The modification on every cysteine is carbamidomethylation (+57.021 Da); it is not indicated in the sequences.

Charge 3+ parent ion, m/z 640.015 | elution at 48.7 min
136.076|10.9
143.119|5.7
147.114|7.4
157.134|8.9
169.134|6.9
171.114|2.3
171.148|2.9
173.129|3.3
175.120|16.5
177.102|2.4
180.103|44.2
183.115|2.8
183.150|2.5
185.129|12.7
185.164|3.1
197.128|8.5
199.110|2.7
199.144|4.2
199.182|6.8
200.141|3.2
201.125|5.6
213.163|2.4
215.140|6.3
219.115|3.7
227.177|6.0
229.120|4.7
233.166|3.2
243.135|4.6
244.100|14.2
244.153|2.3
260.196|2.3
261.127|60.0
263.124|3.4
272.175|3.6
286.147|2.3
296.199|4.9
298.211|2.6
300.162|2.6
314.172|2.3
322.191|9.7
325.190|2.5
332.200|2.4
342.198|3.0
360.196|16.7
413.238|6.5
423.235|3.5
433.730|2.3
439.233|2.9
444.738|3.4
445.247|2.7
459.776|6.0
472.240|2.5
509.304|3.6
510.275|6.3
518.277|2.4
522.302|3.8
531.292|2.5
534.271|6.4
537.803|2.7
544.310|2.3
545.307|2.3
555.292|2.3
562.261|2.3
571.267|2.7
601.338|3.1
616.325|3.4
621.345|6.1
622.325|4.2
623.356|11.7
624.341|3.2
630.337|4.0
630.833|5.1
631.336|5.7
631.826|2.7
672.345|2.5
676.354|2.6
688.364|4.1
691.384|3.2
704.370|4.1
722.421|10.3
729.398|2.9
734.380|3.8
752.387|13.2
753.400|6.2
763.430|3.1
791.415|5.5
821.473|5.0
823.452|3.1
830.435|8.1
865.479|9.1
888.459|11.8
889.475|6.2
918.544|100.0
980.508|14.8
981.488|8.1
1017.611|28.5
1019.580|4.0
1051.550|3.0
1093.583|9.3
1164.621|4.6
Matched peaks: 171.148 = a2; 175.120 = y1; 199.144 = b2; 219.115 = y3^2+; 298.211 = b3; 322.191 = y2; 444.738 = y8^2+; 445.247 = b4; 534.271 = y4; 544.310 = b5; 601.338 = b6; 630.337 = y5-NH3; 704.370 = y6; 729.398 = b8; 791.415 = y7; 888.459 = y8
First choice: VVVM(+15.99)VGAGISTPSGIPDFR
P(correct): 90%
Monoisotopic mass: 1917.0030 Da; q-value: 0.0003; From protein: NAD-dependent protein deacetylase sirtuin-3, mitochondrial (SIRT3, Q9NTG7)
Looks chimeric with: LALDIEIATYR, 2+, precursor 639.36. Ions: 185.129 = b2; 413.238 = b4; 439.233 = y3; 623.356 = y5; 865.479 = y7; 980.508 = y8; 1164.621 = y10

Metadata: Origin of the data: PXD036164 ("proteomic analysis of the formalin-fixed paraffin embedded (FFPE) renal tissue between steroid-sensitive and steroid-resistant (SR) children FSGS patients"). The sample comes from Homo sapiens. Experimental condition: material: kidney biopsy, formalin-fixed paraffin-embedded; clinical group: focal segmental glomerulosclerosis (children). Protease for the digest: trypsin. Acquisition: HCD on Q Exactive HF.